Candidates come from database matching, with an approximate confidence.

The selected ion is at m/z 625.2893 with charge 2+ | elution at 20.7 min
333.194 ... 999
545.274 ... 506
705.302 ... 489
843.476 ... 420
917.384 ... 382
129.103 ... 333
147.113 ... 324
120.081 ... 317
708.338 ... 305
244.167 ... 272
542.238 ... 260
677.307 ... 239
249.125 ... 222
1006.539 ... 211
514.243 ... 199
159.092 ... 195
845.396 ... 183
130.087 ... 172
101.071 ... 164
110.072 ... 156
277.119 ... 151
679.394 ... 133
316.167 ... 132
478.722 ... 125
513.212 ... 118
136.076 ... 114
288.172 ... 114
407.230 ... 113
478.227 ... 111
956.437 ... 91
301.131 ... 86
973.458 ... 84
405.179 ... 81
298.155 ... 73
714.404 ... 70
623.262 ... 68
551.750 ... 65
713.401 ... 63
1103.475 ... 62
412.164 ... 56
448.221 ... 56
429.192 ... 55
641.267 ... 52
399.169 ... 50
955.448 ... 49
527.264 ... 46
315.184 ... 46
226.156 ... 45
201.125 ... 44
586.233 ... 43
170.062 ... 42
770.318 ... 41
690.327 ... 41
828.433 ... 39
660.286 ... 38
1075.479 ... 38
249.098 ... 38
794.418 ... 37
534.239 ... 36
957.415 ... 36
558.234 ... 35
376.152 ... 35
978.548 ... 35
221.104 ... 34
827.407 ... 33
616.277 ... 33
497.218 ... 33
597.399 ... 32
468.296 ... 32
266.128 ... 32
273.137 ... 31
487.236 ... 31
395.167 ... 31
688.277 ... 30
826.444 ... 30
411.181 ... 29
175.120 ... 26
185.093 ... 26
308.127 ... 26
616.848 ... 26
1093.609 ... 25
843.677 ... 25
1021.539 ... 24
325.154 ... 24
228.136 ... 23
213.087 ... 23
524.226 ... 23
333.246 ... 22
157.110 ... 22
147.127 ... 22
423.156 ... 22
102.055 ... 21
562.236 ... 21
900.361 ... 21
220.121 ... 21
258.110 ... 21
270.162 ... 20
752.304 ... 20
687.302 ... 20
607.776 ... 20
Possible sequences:
#1 FEQHYPDWK | 0.99
Formula: C60H76N14O16
Calculated mass: 1248.5564 Da
Error: +6.1 ppm
Explained intensity: 72%
Bond coverage: 8 of 8
Protein match: NAD-dependent epimerase (C3Y92_03590, A0A4P6HGZ1)
Position in protein: 324-332
Peak annotations:
| m/z | ion |
|---|---|
| 101.071 | imm. Q |
| 102.055 | imm. E |
| 110.072 | imm. H |
| 120.081 | imm. F |
| 129.103 | y1-H2O |
| 130.087 | y1-NH3 |
| 136.076 | imm. Y |
| 147.113 | y1 |
| 159.092 | imm. W |
| 185.093 | int PD-CO |
| 213.087 | int PD |
| 249.125 | a2 |
| 258.110 | int EQ |
| 266.128 | int QH |
| 273.137 | y4++ |
| 277.119 | b2 |
| 301.131 | int HY |
| 315.184 | y2-H2O |
| 316.167 | y2-NH3 |
| 333.194 | y2 |
| 376.152 | int YPD |
| 395.167 | int EQH |
| 399.169 | int PDW |
| 405.179 | b3 |
| 429.192 | int QHY |
| 448.221 | y3 |
| 478.227 | y7-H2O++ |
| 478.722 | y7-NH3++ |
| 487.236 | y7++ |
| 513.212 | int HYPD |
| 514.243 | a4 |
| 524.226 | b4-H2O |
| 527.264 | y4-H2O |
| 542.238 | b4 |
| 545.274 | y4 |
| 551.750 | y8++ |
| 558.234 | int EQHY |
| 562.236 | int YPDW |
| 616.277 | precursor-H2O++ |
| 677.307 | a5 |
| 688.277 | b5-NH3 |
| 690.327 | y5-H2O |
| 705.302 | b5 |
| 708.338 | y5 |
| 845.396 | y6 |
| 900.361 | b7-NH3 |
| 917.384 | b7 |
| 955.448 | y7-H2O |
| 956.437 | y7-NH3 |
| 973.458 | y7 |

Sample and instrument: Recorded for this sample: material: cells; genotype: wild type; treatment: electron donor: methanol; dose: 20 mM; medium: sulfate basal medium with cobalt and vitamin B12; time: mid-exponential phase. Cleaved with trypsin. Precursors were fragmented using HCD; instrument: Orbitrap Exploris 480.